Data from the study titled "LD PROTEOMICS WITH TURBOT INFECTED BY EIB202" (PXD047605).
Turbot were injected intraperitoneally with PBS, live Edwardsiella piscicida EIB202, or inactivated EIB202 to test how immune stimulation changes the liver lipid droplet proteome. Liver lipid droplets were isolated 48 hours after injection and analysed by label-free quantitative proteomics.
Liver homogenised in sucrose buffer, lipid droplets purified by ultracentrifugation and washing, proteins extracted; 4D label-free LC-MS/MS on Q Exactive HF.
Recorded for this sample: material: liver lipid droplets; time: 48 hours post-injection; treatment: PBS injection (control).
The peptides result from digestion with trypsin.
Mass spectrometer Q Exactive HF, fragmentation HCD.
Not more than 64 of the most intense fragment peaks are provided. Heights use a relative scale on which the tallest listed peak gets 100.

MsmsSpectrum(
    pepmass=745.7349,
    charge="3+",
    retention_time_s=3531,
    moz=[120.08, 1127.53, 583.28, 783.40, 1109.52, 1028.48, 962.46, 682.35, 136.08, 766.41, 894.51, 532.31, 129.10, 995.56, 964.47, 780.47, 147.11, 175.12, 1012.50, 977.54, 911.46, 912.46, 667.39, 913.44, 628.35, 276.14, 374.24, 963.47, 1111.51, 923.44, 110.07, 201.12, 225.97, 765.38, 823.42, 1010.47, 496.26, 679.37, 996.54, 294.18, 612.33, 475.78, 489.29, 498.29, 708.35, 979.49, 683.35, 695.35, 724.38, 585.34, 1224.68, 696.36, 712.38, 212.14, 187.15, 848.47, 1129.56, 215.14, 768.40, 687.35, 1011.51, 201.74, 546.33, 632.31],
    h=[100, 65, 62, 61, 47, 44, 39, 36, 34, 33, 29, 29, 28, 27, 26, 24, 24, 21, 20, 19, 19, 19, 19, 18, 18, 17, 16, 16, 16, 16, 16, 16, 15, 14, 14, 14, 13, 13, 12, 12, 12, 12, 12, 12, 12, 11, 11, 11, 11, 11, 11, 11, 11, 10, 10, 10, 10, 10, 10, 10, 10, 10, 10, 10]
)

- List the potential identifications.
    IVHGLFLNTLDTQTVSFSSR (confidence 90%)

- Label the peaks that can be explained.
  175.12: y1; 496.26: y4; 583.28: y5; 682.35: y6; 783.40: y7; 911.46: y8; 1012.50: y9; 1127.53: y10; 667.39: b6; 780.47: b7; 894.51: b8; 995.56: b9; 498.29: b9^2+; 765.38: y7-H2O; 1109.52: y10-H2O; 489.29: b9-H2O^2+; 768.40: b14-H2O^2+; 201.12: internal TV; 215.14: internal TL; 110.07: imm. H; 120.08: imm. F
Apparently also in the isolation window: KM[+15.9949]PIVFDDFVDM[+15.9949]SFGTGAVK, 3+, precursor 746.03. Ions: 147.11: y1; 276.14: b2; 374.24: y4; 585.34: b5; 679.37: y7; 766.41: y8; 913.44: y9; 962.46: b8